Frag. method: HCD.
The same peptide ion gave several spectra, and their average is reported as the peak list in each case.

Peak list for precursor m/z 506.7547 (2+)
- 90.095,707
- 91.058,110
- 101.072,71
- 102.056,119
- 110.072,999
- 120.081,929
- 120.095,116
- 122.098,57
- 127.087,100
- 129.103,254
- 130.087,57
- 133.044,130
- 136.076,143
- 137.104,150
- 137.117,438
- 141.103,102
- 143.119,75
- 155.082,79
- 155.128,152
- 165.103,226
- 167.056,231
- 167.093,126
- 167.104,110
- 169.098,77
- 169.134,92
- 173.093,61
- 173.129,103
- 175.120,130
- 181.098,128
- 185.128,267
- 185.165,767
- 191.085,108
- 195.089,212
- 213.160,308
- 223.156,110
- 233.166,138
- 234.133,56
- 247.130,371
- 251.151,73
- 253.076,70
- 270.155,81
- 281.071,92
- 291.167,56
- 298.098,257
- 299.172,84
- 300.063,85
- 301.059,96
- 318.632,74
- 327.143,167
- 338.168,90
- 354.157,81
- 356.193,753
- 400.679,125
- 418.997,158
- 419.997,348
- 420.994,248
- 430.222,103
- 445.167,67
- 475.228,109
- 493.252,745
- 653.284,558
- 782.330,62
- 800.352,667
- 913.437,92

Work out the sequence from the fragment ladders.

Precursor neutral mass is 1011.495 Da (m/z 506.7547, charge state 2+).

The y ions, taken from the C-terminus, build up from water plus a proton (19.018):
y1 185.128: +166.110 = R(+10.01)
y? 299.172: +114.044 = possibly N, or G + G
y? 356.193: +57.021 = G
y? 493.252: +137.059 = H
y? 653.284: +160.032 = a mass that would fit C + G
y? 800.352: +147.068 = F
y? 913.437: +113.085 = L/I
Last y ion to whole peptide (MH+): 99.07 = V

That gives VLF<160.032>HG<114.044>R(+10); these steps do not settle the rest. I and L are not distinguished.

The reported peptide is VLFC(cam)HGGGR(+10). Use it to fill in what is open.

- C(cam): calculated 160.031, observed 160.032
- GG: calculated 114.043, observed 114.044
Calculated mass 1011.495 Da; observed 1011.495 Da.

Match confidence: 99%
Interpreted peaks:
- y1, 185.128
- y3, 299.172
- y4, 356.193
- y5, 493.252
- y5²⁺, 247.130
- y6, 653.284
- y6²⁺, 327.143
- y7, 800.352
- y7²⁺, 400.679
- y8, 913.437
- b2, 213.160
- y6-NH3²⁺, 318.632
- a2, 185.165
- internal HG-CO, 167.093
- internal HG, 195.089
- internal C(cam)H, 298.098
- internal FC(cam)H, 445.167
- imm. H, 110.072
- imm. F, 120.081
- imm. C(cam), 133.044